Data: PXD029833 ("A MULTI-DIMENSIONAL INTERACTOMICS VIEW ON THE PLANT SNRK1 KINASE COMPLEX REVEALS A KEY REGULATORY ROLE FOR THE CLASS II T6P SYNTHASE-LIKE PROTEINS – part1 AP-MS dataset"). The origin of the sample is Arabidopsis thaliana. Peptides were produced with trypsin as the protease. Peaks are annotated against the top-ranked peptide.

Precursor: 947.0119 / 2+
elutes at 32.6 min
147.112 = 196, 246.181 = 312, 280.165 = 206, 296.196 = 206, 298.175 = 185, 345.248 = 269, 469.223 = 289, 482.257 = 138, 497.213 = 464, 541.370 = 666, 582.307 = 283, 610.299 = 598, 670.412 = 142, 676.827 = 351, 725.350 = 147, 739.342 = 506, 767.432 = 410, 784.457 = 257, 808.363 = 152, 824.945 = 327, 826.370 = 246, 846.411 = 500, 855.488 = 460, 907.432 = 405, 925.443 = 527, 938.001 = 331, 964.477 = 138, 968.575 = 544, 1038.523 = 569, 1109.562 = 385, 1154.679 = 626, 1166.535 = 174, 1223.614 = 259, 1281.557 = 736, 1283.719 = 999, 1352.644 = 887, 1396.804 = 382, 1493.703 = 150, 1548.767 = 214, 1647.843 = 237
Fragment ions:
| m/z | ion |
|---|---|
| 147.112 | y1 +K |
| 246.181 | y2 +V |
| 345.248 | y3 +V |
| 541.370 | y5 +PV |
| 670.412 | y6 +E |
| 784.457 | y7 +N |
| 855.488 | y8 +A |
| 968.575 | y9 +L |
| 1154.679 | y11 +SV |
| 1283.719 | y12 +E |
| 1396.804 | y13 +L |
| 767.432 | y14^2 +H |
| 824.945 | y15^2 +D |
| 497.213 | b4 |
| 610.299 | b5 +L |
| 739.342 | b6 +E |
| 826.370 | b7 +S |
| 925.443 | b8 +V |
| 1038.523 | b9 +L |
| 1109.562 | b10 +A |
| 1223.614 | b11 +N |
| 1352.644 | b12 +E |
| 676.827 | b12^2 |
| 725.350 | b13^2 +P |
| 1548.767 | b14 +V |
| 1647.843 | b15 +V |
| 808.363 | b7-18 |
| 907.432 | b8-18 |
| 469.223 | a4 |
| 582.307 | a5 |
| 938.001 | precursor-18^2 |
| 296.196 | int PVV |
Rank 1: MLDHLESVLANEPVVVK
ID confidence: 99%
Alternatives: none found
Calculated mass: 1892.0077 Da; Backbone bonds with an ion: 15 of 16; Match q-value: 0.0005; Precursor neutral mass: 1892.009 Da; Cleavage: one end was not made by the enzyme; Order not fixed by the main ion series: M1-L2